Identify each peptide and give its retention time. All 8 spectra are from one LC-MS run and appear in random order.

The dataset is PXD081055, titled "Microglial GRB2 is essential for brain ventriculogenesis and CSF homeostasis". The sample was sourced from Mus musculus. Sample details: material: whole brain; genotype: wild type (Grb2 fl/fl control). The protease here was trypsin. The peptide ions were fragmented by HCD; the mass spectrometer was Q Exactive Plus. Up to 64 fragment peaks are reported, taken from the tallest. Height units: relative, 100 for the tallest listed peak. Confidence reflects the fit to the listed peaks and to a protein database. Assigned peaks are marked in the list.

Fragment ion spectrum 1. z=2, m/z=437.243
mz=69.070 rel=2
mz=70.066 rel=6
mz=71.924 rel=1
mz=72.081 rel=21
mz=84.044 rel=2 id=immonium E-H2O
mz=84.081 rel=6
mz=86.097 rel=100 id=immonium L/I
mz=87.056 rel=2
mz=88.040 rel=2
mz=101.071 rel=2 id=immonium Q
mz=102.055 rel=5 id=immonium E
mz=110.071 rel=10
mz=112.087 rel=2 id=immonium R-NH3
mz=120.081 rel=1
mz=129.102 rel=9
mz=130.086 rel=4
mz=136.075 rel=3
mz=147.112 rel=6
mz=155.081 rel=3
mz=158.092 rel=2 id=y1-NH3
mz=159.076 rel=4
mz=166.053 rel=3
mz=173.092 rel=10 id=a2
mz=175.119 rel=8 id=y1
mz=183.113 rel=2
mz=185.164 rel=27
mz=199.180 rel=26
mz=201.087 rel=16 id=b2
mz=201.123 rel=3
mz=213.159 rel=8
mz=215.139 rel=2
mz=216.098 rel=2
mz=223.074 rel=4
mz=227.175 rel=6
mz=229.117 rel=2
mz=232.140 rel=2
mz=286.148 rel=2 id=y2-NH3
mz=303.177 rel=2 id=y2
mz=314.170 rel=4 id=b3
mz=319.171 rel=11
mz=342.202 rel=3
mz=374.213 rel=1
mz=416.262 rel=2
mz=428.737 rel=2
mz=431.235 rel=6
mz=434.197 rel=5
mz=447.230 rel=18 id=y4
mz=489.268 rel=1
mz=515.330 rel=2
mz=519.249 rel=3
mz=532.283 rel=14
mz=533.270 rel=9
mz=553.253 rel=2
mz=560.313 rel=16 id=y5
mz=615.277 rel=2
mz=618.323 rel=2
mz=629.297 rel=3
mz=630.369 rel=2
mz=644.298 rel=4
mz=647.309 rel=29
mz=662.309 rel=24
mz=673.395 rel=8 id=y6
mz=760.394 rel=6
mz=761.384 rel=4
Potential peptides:
#1 AEIIGSQR | 0.95
RT: 29.4 min

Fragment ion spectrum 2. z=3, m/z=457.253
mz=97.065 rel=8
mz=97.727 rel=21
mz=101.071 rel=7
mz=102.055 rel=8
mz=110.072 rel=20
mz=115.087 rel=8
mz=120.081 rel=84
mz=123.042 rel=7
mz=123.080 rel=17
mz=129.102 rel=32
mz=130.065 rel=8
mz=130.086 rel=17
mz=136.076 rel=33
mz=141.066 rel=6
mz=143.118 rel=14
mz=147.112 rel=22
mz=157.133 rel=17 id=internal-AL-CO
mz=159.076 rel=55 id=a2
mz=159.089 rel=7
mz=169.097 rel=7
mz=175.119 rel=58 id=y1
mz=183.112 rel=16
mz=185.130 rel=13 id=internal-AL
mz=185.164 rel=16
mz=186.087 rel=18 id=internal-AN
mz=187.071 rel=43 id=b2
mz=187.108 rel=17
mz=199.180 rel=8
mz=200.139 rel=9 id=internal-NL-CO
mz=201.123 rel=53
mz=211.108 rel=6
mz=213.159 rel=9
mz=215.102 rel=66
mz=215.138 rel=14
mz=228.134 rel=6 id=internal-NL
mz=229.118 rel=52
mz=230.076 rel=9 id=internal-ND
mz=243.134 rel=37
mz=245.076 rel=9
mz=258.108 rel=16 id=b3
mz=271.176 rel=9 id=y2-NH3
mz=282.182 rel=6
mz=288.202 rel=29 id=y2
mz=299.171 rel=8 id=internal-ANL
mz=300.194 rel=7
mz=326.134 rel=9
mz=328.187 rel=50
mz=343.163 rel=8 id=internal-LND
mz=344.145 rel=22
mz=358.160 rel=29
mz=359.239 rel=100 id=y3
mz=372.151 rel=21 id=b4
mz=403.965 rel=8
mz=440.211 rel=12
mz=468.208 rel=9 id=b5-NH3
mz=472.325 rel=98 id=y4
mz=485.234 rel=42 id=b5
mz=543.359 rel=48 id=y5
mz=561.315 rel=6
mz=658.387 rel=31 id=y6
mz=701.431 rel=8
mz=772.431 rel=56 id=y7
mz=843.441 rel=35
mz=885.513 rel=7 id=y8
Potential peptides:
#1 DAANLLNDALAIR | 0.99
RT: 133.3 min

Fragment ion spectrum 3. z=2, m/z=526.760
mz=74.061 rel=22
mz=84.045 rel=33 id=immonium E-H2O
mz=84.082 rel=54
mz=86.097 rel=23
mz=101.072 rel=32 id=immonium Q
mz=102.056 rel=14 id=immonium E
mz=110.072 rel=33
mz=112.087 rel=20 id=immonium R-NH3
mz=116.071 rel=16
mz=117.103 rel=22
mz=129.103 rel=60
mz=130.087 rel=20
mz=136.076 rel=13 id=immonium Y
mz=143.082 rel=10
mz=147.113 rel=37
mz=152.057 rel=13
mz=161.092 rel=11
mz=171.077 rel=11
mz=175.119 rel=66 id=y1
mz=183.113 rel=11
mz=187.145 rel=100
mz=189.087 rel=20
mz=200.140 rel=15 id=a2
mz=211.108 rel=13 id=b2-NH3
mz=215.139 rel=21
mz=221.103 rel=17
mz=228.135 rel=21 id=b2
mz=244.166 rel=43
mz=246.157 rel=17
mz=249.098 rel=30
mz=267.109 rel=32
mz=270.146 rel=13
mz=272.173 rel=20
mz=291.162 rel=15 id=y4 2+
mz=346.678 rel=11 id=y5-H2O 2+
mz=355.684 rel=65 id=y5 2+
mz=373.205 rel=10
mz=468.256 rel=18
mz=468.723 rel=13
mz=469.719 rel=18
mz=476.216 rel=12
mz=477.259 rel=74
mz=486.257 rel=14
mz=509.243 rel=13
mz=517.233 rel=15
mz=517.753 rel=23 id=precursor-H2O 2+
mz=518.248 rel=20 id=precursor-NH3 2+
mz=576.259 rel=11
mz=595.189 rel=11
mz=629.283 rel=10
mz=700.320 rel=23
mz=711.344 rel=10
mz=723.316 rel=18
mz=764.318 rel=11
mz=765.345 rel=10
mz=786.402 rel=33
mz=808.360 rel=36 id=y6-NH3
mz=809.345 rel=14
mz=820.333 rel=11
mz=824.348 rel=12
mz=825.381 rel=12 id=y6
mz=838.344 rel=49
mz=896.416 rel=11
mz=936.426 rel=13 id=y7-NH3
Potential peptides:
#1 VQDEYSRR | 0.98
RT: 17.1 min

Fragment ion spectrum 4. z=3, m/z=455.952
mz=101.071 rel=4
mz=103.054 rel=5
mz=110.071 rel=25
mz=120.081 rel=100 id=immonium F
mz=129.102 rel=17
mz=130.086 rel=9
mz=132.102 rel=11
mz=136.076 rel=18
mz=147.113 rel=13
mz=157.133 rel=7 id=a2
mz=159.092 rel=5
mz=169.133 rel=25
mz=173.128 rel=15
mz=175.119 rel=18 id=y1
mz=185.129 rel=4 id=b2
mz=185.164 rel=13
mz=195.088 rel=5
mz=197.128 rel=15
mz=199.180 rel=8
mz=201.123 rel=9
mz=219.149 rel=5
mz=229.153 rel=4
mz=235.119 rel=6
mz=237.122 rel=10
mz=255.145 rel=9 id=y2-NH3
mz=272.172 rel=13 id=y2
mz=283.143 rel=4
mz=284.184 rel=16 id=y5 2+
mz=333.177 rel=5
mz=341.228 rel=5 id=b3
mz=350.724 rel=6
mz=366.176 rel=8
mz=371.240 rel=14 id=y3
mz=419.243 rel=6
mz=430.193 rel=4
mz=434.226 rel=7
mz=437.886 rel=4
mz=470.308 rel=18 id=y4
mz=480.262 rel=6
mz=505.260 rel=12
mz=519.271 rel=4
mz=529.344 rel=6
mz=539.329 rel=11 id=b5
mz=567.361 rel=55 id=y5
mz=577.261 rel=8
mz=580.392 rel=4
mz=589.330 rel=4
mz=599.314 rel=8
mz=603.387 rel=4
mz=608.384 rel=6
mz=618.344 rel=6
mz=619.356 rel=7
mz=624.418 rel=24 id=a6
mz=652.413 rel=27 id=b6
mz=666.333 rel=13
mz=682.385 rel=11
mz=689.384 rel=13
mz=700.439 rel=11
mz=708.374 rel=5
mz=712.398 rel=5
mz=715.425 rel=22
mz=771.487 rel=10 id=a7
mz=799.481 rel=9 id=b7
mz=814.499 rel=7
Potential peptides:
#1 ALRPTIFPVVPR | 0.99
RT: 103.6 min

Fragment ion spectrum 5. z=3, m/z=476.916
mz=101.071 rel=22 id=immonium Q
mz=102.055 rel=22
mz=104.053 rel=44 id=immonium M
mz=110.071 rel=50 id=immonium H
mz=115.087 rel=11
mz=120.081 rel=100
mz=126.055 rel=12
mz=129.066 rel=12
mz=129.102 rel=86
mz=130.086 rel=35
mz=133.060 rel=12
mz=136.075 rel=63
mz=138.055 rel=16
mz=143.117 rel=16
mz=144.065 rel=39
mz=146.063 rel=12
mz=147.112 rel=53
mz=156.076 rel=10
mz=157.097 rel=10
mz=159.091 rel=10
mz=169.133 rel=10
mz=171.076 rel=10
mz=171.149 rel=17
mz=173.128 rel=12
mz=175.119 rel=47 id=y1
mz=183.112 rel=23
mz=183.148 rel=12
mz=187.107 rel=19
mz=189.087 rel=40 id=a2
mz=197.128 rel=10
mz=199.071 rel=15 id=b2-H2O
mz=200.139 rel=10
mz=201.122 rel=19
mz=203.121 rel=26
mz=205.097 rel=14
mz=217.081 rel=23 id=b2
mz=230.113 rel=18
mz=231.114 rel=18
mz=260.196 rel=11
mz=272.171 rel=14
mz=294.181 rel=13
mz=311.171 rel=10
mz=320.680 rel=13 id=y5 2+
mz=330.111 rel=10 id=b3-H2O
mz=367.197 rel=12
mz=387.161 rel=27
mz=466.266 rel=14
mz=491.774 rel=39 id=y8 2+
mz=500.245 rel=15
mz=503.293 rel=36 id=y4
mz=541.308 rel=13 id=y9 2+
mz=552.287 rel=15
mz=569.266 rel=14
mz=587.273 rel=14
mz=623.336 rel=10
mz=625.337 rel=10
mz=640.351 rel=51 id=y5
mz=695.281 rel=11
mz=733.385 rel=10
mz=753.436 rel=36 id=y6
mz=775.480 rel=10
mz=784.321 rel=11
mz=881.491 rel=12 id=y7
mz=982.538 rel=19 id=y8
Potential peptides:
#1 DTMVTQLHSQIR | 0.99
RT: 58.6 min

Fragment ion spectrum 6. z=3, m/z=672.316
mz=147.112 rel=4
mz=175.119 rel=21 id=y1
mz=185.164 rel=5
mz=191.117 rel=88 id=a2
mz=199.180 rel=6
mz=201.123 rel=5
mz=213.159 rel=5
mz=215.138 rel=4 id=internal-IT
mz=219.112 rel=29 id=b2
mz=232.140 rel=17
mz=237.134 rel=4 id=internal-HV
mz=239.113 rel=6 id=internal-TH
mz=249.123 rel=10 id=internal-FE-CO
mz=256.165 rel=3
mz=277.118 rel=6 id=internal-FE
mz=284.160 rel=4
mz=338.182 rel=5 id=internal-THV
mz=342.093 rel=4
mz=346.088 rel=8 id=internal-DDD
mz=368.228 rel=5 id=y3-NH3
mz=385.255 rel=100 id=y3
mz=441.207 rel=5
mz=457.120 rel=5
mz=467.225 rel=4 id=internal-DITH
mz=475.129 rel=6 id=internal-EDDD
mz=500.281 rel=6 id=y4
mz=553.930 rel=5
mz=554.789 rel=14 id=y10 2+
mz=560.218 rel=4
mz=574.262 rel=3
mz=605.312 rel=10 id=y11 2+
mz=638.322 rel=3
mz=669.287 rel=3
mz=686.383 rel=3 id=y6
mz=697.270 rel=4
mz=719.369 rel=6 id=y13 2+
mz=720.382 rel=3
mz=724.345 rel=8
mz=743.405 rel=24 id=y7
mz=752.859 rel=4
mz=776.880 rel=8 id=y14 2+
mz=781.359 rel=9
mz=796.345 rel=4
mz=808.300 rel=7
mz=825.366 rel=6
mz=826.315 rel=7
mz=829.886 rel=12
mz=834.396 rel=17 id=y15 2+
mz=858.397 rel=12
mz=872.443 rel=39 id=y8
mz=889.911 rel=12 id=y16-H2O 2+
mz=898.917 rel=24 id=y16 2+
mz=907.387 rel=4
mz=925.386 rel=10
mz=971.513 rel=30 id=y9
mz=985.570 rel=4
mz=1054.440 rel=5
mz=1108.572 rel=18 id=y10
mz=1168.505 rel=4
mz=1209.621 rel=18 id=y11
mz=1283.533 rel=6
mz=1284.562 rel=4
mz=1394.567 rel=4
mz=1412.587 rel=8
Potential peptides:
#1 AFEDDDITHVEGSVDPIR | 0.99
RT: 97.7 min

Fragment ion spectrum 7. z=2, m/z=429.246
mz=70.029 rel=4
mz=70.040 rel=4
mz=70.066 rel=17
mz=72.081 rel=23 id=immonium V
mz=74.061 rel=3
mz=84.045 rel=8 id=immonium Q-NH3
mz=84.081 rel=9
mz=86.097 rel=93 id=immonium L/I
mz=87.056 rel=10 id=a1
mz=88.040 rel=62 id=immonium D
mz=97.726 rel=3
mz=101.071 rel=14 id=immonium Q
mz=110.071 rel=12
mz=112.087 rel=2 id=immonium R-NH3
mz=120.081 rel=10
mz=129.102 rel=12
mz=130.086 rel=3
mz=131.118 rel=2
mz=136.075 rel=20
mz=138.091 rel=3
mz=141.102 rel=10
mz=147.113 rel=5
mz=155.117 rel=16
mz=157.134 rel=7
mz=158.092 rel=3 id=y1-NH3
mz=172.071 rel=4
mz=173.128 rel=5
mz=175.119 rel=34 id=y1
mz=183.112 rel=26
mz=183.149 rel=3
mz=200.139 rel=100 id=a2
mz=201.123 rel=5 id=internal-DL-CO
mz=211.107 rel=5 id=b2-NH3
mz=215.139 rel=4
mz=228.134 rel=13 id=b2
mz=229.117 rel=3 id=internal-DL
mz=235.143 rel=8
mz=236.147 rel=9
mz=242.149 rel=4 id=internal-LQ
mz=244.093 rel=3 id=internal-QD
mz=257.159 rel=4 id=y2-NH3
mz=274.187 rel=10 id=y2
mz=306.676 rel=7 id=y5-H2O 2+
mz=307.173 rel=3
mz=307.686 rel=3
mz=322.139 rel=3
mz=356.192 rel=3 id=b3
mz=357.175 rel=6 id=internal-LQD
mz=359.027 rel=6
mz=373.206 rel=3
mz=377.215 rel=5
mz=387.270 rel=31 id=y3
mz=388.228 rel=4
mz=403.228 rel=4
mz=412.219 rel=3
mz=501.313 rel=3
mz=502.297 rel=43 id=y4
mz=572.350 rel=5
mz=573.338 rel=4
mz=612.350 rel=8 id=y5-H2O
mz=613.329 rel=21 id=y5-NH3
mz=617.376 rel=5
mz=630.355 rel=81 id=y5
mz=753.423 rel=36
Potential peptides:
#1 NLQDLVR | 0.99
RT: 62.2 min

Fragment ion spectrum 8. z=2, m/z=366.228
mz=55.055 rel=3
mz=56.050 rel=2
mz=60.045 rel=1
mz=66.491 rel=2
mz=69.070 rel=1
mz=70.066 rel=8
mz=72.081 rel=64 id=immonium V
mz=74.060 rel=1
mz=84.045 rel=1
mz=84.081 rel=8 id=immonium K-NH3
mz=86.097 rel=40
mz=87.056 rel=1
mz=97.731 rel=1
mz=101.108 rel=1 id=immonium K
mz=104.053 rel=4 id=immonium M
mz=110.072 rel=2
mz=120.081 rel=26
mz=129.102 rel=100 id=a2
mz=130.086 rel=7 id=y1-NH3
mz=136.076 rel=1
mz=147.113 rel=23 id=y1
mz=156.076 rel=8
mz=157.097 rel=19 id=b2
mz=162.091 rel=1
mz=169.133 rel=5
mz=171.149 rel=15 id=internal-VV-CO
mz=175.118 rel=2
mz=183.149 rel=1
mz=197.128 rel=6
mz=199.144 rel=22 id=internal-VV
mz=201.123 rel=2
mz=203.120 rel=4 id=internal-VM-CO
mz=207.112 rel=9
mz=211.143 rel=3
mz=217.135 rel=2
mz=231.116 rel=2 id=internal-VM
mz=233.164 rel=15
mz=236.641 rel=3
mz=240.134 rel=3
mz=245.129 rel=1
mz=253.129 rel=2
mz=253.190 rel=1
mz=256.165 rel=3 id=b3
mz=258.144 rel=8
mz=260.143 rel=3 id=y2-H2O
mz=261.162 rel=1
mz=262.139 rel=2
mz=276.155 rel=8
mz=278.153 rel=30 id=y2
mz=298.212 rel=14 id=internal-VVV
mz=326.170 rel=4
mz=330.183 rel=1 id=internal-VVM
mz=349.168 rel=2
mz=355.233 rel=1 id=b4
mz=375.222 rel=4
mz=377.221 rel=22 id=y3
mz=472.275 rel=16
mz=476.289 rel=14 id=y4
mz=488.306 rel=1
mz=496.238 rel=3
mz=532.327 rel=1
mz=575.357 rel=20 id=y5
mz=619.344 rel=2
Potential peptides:
#1 GVVVVMK | 0.99
RT: 48.3 min